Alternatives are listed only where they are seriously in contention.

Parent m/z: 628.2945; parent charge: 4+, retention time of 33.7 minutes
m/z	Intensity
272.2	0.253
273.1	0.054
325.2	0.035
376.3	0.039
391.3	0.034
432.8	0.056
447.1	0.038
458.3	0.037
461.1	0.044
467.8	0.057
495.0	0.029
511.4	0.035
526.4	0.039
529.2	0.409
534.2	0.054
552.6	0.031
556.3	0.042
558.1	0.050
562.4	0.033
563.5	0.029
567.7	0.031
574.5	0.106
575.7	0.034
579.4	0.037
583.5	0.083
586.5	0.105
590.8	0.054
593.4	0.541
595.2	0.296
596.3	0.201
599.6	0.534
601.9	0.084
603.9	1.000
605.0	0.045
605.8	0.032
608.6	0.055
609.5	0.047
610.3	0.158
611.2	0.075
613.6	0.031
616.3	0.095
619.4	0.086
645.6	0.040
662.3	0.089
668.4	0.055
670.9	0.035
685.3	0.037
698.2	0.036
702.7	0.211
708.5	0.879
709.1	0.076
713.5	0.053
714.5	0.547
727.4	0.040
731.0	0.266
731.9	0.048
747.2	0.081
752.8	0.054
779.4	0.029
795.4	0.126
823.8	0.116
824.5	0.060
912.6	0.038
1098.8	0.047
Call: [TMT6plex]-IDASK[TMT6plex]NEEDEGHSNSS[Phospho]PR
Reliability: 80%
Other candidates: [TMT6plex]-IDASK[TMT6plex]NEEDEGHSNS[Phospho]SPR 15%
Protein: Heterogeneous nuclear ribonucleoprotein D0 (HNRNPD, Q14103) | Protein positions: 68-85 | Taxon: Homo sapiens
Fragment ions for the leading candidate: 272.2: y2, 458.3: b2, 529.2: b3, 534.2: y10-H3PO4++, 574.5: y10-H2O++ or y10-NH3++, 583.5: y10++, 595.2: b12+++, 603.9: p-H3PO4++++, 616.3: b4, 662.3: b14+++, 714.5: b16-H3PO4+++, 727.4: y6, 731.0: b9++, 747.2: b16+++, 795.4: b10++, 823.8: b11++

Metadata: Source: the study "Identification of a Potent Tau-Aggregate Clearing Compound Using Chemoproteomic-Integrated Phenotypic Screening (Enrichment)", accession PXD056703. Sample from Homo sapiens. The digesting enzyme was trypsin. Acquisition: CID on Orbitrap Fusion Lumos. Expect fragment mass errors of up to 0.5 m/z.